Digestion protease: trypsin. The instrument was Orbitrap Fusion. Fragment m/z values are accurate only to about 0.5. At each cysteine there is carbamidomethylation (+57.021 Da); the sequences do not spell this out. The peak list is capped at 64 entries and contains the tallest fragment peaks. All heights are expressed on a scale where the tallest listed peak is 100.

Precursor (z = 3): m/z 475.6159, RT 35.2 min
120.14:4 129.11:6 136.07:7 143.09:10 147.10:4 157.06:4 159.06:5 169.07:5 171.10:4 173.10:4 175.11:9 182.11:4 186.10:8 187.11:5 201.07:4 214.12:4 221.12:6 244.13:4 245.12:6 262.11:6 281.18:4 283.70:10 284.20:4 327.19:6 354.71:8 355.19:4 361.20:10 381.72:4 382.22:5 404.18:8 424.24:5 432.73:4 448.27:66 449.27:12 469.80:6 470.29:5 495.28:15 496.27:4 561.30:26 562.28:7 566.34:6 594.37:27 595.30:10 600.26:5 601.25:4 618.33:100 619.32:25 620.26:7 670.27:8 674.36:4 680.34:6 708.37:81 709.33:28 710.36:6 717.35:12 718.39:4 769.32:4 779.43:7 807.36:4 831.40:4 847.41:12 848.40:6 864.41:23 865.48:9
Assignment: GIRPAVNVGLSVSR
Confidence in the match: almost certain
Molecular formula: C61H109N21O18 | Precursor error: -0.1 ppm | Bond coverage: 12 of 13 | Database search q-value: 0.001 | Observed mass: 1423.826 Da
Labelled peaks: 143.09 = a2; 157.06 = y1-H2O; 171.10 = b2; 175.11 = y1; 244.13 = y2-H2O; 245.12 = y2-NH3; 262.11 = y2; 327.19 = b3; 354.71 = b7 2+; 361.20 = y3; 404.18 = b8 2+; 424.24 = b4; 432.73 = b9 2+; 448.27 = y4; 449.27 = y4 isotope; 495.28 = b5; 496.27 = b5 isotope; 561.30 = y5; 562.28 = y5 isotope; 594.37 = b6; 595.30 = b6 isotope; 618.33 = y6; 619.32 = y6 isotope; 708.37 = b7; 709.33 = b7 isotope; 717.35 = y7; 718.39 = y7 isotope; 831.40 = y8; 847.41 = b9-NH3; 848.40 = b9-NH3 isotope; 864.41 = b9; 865.48 = b9 isotope